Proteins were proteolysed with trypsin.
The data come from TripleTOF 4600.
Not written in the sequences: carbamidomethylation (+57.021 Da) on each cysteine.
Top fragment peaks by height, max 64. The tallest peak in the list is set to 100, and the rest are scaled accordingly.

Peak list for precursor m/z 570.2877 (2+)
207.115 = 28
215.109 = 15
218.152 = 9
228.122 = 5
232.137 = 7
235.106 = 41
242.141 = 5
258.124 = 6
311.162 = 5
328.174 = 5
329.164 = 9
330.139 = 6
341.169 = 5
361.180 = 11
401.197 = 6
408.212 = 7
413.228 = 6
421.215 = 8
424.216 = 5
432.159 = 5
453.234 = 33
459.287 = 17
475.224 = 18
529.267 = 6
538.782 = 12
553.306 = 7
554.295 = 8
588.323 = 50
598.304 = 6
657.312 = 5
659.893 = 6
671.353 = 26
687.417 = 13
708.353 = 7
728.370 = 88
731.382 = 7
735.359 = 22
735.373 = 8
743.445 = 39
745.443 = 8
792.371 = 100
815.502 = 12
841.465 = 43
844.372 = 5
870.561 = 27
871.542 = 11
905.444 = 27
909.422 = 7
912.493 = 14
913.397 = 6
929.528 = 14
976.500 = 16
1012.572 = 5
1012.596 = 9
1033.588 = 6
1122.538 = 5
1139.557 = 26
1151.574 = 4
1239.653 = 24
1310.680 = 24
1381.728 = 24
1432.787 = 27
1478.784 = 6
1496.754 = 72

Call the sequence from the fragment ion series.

The precursor sits at m/z 570.2877 with charge 2+, so the neutral mass is 1138.561 Da.

Take water plus a proton (19.018) as the start and read the y series from the C-terminus:
y2 232.137: +213.119 = perhaps G + R, or N + V (order unknown)
y3 361.180: +129.043 = E
y4 475.224: +114.044 = N
y6 735.359: +260.135 = perhaps F + L/I, or L/I + M(+15.99), or P + Y (order unknown)
y7 792.371: +57.012 = G
y8 905.444: +113.073 = L/I
y9 976.500: +71.056 = A
Remaining mass between the last y ion and MH+: 163.07 = Y

That gives YALG<gap 260.135>NE<gap 213.119>; these steps do not settle the rest. Any L could be I.

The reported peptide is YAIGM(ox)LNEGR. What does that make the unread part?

The gap of 260.135 is M(ox)L, calculated 260.119.
The gap of 213.119 is GR, calculated 213.123.
Its calculated mass is 1138.544 Da, and the precursor gives 1138.561.

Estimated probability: 90%
Assigned peaks:
mz,ion
207.115,a2
232.137,y2
235.106,b2
361.180,y3
453.234,y8++
475.224,y4
728.370,y7-CH4SO
735.359,y6
792.371,y7
905.444,y8
912.493,y9-CH4SO
976.500,y9